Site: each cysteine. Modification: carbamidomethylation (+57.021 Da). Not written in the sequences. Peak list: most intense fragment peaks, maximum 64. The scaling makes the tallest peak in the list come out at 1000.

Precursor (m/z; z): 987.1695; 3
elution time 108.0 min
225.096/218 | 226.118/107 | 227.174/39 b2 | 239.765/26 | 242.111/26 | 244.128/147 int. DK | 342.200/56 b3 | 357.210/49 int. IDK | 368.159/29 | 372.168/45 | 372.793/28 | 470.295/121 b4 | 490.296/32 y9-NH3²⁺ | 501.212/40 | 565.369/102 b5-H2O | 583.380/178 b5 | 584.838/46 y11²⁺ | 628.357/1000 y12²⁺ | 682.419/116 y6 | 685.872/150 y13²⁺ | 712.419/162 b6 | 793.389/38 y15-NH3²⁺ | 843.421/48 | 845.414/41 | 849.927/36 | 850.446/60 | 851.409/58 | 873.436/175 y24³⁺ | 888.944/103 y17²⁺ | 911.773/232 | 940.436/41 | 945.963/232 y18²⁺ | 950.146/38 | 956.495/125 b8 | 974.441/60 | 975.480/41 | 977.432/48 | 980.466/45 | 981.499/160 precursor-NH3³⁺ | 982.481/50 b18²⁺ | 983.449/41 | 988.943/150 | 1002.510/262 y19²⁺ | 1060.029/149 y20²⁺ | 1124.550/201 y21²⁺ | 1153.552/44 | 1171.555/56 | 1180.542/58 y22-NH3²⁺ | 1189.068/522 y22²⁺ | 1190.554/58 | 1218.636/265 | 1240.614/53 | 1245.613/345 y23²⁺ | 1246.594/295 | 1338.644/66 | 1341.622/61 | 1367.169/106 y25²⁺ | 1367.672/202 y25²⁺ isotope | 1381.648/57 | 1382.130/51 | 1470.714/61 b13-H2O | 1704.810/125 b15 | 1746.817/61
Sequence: IIDKLEEDINSSMTN[Deamidated]STAASRPPVTLR
Confidence: 99%
Mods: deamidation on N15
Molecular formula: C124H211N35O46S
Theoretical neutral mass: 2958.4968 Da
Mass error: -3.4 ppm
Explained intensity: 67%
Source protein: Poly(rC)-binding protein 1 (PCBP1, Q15365)

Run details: In terms of species, the sample is from Homo sapiens. Sample details: strain: K562; treatment: none (nuclear proteome); extract: nuclear extract, FASP digest; method: label-free, SAX fractionation; fraction: SAX pH 4. The experiment used HCD for fragmentation.